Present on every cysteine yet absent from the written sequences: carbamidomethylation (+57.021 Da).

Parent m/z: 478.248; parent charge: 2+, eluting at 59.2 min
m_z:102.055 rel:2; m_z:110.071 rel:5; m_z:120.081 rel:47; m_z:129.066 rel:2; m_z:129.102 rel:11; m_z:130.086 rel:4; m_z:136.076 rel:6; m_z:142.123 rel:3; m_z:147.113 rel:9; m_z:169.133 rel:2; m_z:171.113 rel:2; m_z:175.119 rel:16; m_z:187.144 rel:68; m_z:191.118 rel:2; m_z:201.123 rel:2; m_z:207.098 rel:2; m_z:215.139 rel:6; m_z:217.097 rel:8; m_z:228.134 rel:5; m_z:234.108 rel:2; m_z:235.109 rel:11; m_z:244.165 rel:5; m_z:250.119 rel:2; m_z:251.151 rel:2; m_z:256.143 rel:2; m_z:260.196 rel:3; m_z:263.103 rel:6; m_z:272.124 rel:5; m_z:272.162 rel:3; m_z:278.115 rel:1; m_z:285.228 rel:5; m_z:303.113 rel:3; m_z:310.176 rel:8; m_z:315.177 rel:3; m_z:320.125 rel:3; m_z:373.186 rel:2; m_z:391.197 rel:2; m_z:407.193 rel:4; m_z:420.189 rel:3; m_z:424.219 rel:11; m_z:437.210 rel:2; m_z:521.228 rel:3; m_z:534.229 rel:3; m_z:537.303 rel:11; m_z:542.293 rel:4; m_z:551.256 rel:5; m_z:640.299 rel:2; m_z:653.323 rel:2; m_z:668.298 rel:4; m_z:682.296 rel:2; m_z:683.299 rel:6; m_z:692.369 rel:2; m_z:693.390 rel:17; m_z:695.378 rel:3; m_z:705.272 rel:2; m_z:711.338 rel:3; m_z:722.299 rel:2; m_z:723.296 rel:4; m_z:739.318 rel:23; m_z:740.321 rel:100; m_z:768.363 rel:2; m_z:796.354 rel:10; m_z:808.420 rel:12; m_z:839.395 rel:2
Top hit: FDGVINYK
Estimated probability: 99%
Lower-ranked matches: none found
Elemental formula: C45H66N10O13
Share of listed intensity explained: 33%
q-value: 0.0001
Source protein: Prostaglandin reductase 1 (g.15694, A0A1B6H016)
Observed mass: 954.481 Da
Stretches of unproven order: none
Marked peaks:
m_z:102.055 rel:2 ann:none; m_z:110.071 rel:5 ann:none; m_z:120.081 rel:47 ann:imm(F); m_z:129.066 rel:2 ann:none; m_z:129.102 rel:11 ann:y1-H2O; m_z:130.086 rel:4 ann:y1-NH3; m_z:136.076 rel:6 ann:imm(Y); m_z:142.123 rel:3 ann:none; m_z:147.113 rel:9 ann:y1; m_z:169.133 rel:2 ann:none; m_z:171.113 rel:2 ann:none; m_z:175.119 rel:16 ann:none; m_z:187.144 rel:68 ann:none; m_z:191.118 rel:2 ann:none; m_z:201.123 rel:2 ann:none; m_z:207.098 rel:2 ann:none; m_z:215.139 rel:6 ann:none; m_z:217.097 rel:8 ann:none; m_z:228.134 rel:5 ann:none; m_z:234.108 rel:2 ann:none; m_z:235.109 rel:11 ann:a2; m_z:244.165 rel:5 ann:none; m_z:250.119 rel:2 ann:none; m_z:251.151 rel:2 ann:none; m_z:256.143 rel:2 ann:none; m_z:260.196 rel:3 ann:none; m_z:263.103 rel:6 ann:b2; m_z:272.124 rel:5 ann:int. DGV; m_z:272.162 rel:3 ann:none; m_z:278.115 rel:1 ann:none; m_z:285.228 rel:5 ann:none; m_z:303.113 rel:3 ann:none; m_z:310.176 rel:8 ann:y2; m_z:315.177 rel:3 ann:none; m_z:320.125 rel:3 ann:b3; m_z:373.186 rel:2 ann:none; m_z:391.197 rel:2 ann:int. INY; m_z:407.193 rel:4 ann:y3-NH3; m_z:420.189 rel:3 ann:none; m_z:424.219 rel:11 ann:y3; m_z:437.210 rel:2 ann:none; m_z:521.228 rel:3 ann:none; m_z:534.229 rel:3 ann:none; m_z:537.303 rel:11 ann:y4; m_z:542.293 rel:4 ann:none; m_z:551.256 rel:5 ann:none; m_z:640.299 rel:2 ann:none; m_z:653.323 rel:2 ann:none; m_z:668.298 rel:4 ann:none; m_z:682.296 rel:2 ann:none; m_z:683.299 rel:6 ann:none; m_z:692.369 rel:2 ann:none; m_z:693.390 rel:17 ann:y6; m_z:695.378 rel:3 ann:none; m_z:705.272 rel:2 ann:none; m_z:711.338 rel:3 ann:none; m_z:722.299 rel:2 ann:none; m_z:723.296 rel:4 ann:none; m_z:739.318 rel:23 ann:none; m_z:740.321 rel:100 ann:none; m_z:768.363 rel:2 ann:none; m_z:796.354 rel:10 ann:none; m_z:808.420 rel:12 ann:y7; m_z:839.395 rel:2 ann:none
Probable second peptide in the scan: TIGMNFDR (2+), giving y1 175.12, b2 215.14, b3 272.16, y4 551.26, y5 682.30, y6 739.32

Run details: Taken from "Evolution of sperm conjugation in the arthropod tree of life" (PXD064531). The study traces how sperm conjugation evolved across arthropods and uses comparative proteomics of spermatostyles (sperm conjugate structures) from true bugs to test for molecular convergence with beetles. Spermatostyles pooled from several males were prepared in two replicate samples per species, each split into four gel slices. Experimental condition: organism: Cuerna striata; material: spermatostyles (pooled from several males); extract: SDS-PAGE gel slice, in-gel tryptic digest; fraction: gel slice 4. The enzyme used for digestion was trypsin. MS instrument: Orbitrap Fusion Lumos.